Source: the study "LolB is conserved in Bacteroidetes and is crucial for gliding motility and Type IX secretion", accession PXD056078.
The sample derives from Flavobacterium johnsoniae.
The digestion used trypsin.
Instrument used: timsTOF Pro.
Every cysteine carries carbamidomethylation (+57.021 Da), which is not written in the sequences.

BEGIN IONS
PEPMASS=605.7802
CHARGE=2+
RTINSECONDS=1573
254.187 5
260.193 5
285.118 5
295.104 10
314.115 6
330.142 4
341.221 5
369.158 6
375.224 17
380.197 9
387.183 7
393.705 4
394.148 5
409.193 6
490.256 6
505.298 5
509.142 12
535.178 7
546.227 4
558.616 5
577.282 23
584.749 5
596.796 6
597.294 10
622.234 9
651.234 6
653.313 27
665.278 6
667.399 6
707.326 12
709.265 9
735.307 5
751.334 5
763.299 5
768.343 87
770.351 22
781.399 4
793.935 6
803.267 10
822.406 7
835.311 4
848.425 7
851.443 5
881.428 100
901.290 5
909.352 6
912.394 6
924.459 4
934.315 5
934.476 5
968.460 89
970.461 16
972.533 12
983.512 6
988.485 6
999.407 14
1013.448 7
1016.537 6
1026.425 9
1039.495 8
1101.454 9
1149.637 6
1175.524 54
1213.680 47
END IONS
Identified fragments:
ion	m/z
y2 +LK	260.19
y3 +D	375.22
y4 +D	490.26
y5 +Y	653.31
y6 +D	768.34
y7 +L	881.43
y8 +S	968.46
y9 +A	1039.50
y10^2 +N	577.28
b4	330.14
Ranked matches:
1. GNASLDYDDLK (prob. 0.99)
Chemical formula: C51H79N13O21
Monoisotopic mass: 1209.5513 Da
Share of listed intensity explained: 44%
Backbone bonds with an ion: 9 of 10
Observed mass: 1209.546 Da
Order not shown by the fragments: L10-K11